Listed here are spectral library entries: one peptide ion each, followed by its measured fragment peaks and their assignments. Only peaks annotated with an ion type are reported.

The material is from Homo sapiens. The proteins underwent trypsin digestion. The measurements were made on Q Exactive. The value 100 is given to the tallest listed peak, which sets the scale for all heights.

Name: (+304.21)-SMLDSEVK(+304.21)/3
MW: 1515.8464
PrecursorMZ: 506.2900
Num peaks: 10
392.246 8 b1
451.318 100 y1
550.387 42 y2
608.374 3 a3
636.369 14 b3
751.397 37 b4
820.417 9 b5-H2O
838.428 8 b5
949.461 9 b6-H2O
967.471 27 b6
Confidence: 0.99